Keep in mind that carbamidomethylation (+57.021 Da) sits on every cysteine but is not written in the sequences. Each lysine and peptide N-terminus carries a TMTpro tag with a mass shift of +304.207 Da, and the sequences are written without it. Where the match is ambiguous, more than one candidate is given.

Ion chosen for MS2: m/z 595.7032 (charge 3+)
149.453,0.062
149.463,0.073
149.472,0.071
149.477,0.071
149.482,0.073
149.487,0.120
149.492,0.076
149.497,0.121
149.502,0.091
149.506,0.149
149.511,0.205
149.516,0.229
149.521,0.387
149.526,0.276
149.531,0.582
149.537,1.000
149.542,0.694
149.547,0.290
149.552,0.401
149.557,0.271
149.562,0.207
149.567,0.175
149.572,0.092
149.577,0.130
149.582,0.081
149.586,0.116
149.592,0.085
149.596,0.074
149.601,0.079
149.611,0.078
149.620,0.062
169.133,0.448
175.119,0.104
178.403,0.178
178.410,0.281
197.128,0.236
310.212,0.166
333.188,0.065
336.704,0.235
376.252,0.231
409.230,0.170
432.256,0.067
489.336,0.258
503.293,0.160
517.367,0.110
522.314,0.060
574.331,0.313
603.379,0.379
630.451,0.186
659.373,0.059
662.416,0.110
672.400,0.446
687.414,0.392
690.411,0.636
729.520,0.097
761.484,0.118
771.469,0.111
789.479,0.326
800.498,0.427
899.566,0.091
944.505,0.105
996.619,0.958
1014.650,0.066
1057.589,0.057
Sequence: ALNSVPVIIAAVGTR
Assignment confidence: 0.99
Alternative assignments: none
Mods: only the fixed ones | Chemical formula: C74[13C]7H142N20[15N]2O22 | Calculated monoisotopic mass: 1784.0845 Da | Explained intensity: 38% | Bond coverage: 13 of 14 | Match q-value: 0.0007 | Organism: Homo sapiens
Peak labels:
149.453,0.062 <unknown>
149.463,0.073 <unknown>
149.472,0.071 <unknown>
149.477,0.071 <unknown>
149.482,0.073 <unknown>
149.487,0.120 <unknown>
149.492,0.076 <unknown>
149.497,0.121 <unknown>
149.502,0.091 <unknown>
149.506,0.149 <unknown>
149.511,0.205 <unknown>
149.516,0.229 <unknown>
149.521,0.387 <unknown>
149.526,0.276 <unknown>
149.531,0.582 <unknown>
149.537,1.000 <unknown>
149.542,0.694 <unknown>
149.547,0.290 <unknown>
149.552,0.401 <unknown>
149.557,0.271 <unknown>
149.562,0.207 <unknown>
149.567,0.175 <unknown>
149.572,0.092 <unknown>
149.577,0.130 <unknown>
149.582,0.081 <unknown>
149.586,0.116 <unknown>
149.592,0.085 <unknown>
149.596,0.074 <unknown>
149.601,0.079 <unknown>
149.611,0.078 <unknown>
149.620,0.062 <unknown>
169.133,0.448 <unknown>
175.119,0.104 <y1>
178.403,0.178 <unknown>
178.410,0.281 <unknown>
197.128,0.236 <unknown>
310.212,0.166 <int. PVI>
333.188,0.065 <y3>
336.704,0.235 <unknown>
376.252,0.231 <b1>
409.230,0.170 <unknown>
432.256,0.067 <y4>
489.336,0.258 <b2>
503.293,0.160 <y5>
517.367,0.110 <unknown>
522.314,0.060 <unknown>
574.331,0.313 <y6>
603.379,0.379 <b3>
630.451,0.186 <unknown>
659.373,0.059 <unknown>
662.416,0.110 <a4>
672.400,0.446 <b4-H2O>
687.414,0.392 <y7>
690.411,0.636 <b4>
729.520,0.097 <unknown>
761.484,0.118 <a5>
771.469,0.111 <b5-H2O>
789.479,0.326 <b5>
800.498,0.427 <y8>
899.566,0.091 <y9>
944.505,0.105 <unknown>
996.619,0.958 <y10>
1014.650,0.066 <unknown>
1057.589,0.057 <unknown>

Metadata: Organism(s): Homo sapiens. The proteins were cleaved with trypsin. Tandem mass spectra were obtained on Orbitrap Fusion Lumos by means of HCD fragmentation.